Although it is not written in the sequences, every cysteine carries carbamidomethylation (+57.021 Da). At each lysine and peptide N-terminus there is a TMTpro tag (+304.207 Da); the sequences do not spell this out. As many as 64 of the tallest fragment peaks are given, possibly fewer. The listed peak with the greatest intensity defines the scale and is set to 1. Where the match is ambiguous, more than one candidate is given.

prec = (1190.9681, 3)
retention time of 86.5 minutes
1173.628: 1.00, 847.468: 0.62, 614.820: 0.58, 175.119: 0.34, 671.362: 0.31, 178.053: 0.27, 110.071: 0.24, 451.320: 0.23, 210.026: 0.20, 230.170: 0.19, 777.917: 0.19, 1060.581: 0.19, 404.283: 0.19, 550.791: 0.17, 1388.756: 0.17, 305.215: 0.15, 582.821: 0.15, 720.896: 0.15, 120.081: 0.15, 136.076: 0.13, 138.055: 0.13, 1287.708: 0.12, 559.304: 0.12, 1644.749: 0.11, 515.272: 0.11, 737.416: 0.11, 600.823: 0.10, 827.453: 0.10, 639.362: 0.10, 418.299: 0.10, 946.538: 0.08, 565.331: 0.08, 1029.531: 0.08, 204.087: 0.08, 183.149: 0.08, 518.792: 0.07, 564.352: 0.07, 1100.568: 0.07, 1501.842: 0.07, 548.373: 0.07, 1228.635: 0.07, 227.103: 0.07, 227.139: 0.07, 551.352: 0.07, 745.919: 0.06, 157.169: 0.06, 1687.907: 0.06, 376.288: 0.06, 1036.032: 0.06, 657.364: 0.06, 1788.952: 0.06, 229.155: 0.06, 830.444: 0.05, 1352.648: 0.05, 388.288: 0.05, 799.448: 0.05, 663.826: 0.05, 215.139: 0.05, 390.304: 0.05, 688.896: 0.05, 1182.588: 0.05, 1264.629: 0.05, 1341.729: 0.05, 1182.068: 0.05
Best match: IM[+15.9949]PHTEAQIVNVETGELTNLNVPGELYIR - 0.99
Modified residues: oxidation on M2
Chemical formula: C151[13C]7H257N39[15N]2O50S
Precursor mass error: +2.8 ppm
Intensity explained: 52%
Cleavages seen: 20 of 28
Protein match: Medium-chain acyl-CoA ligase ACSF2, mitochondrial (Acsf2, Q8VCW8)
Measured neutral mass: 3569.882 Da
Peak labels:
1173.628: 1.00 = ?, 847.468: 0.62 = y7, 614.820: 0.58 = b8^2, 175.119: 0.34 = y1, 671.362: 0.31 = b9^2, 178.053: 0.27 = ?, 110.071: 0.24 = imm(H), 451.320: 0.23 = ?, 210.026: 0.20 = ?, 230.170: 0.19 = ?, 777.917: 0.19 = b11^2, 1060.581: 0.19 = y9, 404.283: 0.19 = ?, 550.791: 0.17 = b7^2, 1388.756: 0.17 = y12, 305.215: 0.15 = cleaved tag, 582.821: 0.15 = ?, 720.896: 0.15 = b10^2, 120.081: 0.15 = ?, 136.076: 0.13 = imm(Y), 138.055: 0.13 = ?, 1287.708: 0.12 = y11, 559.304: 0.12 = ?, 1644.749: 0.11 = ?, 515.272: 0.11 = b6^2, 737.416: 0.11 = ?, 600.823: 0.10 = ?, 827.453: 0.10 = b12^2, 639.362: 0.10 = ?, 418.299: 0.10 = b1, 946.538: 0.08 = y8, 565.331: 0.08 = b2, 1029.531: 0.08 = b6, 204.087: 0.08 = ?, 183.149: 0.08 = ?, 518.792: 0.07 = ?, 564.352: 0.07 = y4, 1100.568: 0.07 = b7, 1501.842: 0.07 = y13, 548.373: 0.07 = ?, 1228.635: 0.07 = b8, 227.103: 0.07 = ?, 227.139: 0.07 = ?, 551.352: 0.07 = ?, 745.919: 0.06 = ?, 157.169: 0.06 = ?, 1687.907: 0.06 = y15, 376.288: 0.06 = ?, 1036.032: 0.06 = ?, 657.364: 0.06 = ?, 1788.952: 0.06 = y16, 229.155: 0.06 = ?, 830.444: 0.05 = y7-NH3, 1352.648: 0.05 = ?, 388.288: 0.05 = ?, 799.448: 0.05 = b4, 663.826: 0.05 = ?, 215.139: 0.05 = internal LT, 390.304: 0.05 = a1, 688.896: 0.05 = ?, 1182.588: 0.05 = ?, 1264.629: 0.05 = ?, 1341.729: 0.05 = b9, 1182.068: 0.05 = ?

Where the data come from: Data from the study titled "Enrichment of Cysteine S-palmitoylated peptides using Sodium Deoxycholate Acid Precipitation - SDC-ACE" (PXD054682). Species in the dataset: Acyrthosiphon pisum and Mus musculus. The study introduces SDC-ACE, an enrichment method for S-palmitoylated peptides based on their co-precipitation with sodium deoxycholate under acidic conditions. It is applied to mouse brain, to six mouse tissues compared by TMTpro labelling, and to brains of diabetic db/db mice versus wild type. Conditions of this sample: material: tissue membrane protein fraction (pooled TMT mix of six tissues); tmt channels: kidney, heart, brain, liver, brown adipose tissue, white adipose tissue (2 replicates each), tissue mixture; extract: SDC-ACE enriched de-palmitoylated peptides; method: TMTpro labelling, high pH RP fractionation, Orbitrap Exploris 480, HCD; fraction: high pH fraction 04. Protease for the digest: trypsin. MS2 fragmentation method: HCD.